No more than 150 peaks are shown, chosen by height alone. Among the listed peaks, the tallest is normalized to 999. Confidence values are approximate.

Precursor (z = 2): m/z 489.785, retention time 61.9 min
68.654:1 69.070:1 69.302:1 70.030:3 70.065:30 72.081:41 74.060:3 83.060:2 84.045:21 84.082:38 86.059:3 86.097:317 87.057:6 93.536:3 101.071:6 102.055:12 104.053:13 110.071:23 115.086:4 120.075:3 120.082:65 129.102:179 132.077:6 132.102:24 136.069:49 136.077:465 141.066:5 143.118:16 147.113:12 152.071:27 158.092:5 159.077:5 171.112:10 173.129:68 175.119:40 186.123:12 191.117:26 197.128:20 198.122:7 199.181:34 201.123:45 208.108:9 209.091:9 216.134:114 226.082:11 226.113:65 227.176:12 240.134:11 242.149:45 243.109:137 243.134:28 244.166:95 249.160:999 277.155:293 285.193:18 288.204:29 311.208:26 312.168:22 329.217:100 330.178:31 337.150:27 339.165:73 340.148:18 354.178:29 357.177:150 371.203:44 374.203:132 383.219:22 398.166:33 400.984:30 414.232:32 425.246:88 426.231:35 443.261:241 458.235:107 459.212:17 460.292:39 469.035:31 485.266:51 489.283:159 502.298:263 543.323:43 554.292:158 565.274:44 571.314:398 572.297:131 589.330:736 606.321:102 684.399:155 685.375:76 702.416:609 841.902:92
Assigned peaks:
  132.102 y1 +L
  374.203 y3 +NQ
  502.298 y4 +K
  589.330 y5 +S
  702.416 y6 +L
  277.155 b2 +LY
  242.149 y2-H2O
  243.134 y2-NH3
  357.177 y3-NH3
  485.266 y4-NH3
  571.314 y5-H2O
  684.399 y6-H2O
  249.160 a2
  173.129 internal LS-CO
  198.122 internal SK-H2O
  201.123 internal LS
  216.134 internal SK
  243.109 internal NQ
  311.208 internal LSK-H2O
  312.168 internal SKN-H2O
  329.217 internal LSK
  330.178 internal SKN
  371.203 internal KNQ
  443.261 internal LSKN
  458.235 internal SKNQ
  84.045 imm(Q-NH3)
  84.082 imm(K-NH3)
  86.097 imm(L/I)
  87.057 imm(N)
  101.071 imm(Q)
  136.077 imm(Y)
Suggested sequence: LYLSKNQL
Confidence: very strong
Competing matches: nothing close
Formula: C45H75N11O13; Intensity explained: 72%; Bonds covered: 5 of 7; Protein match: Decorin (Dcn, P28654); Location: 129-136; Organism: Mus musculus; Neutral mass: 977.555 Da; Specificity: one end was not made by the enzyme; Stretches of unproven order: L1-Y2, N6-Q7

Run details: Sample species: Mus musculus. Sample conditions: strain: CBB6F1; material: mandible (dentary); genotype: wild type; treatment: post-mortem at 21 °C; time: 24 h post-mortem. The proteins were cleaved with trypsin. Instrument = Q Exactive.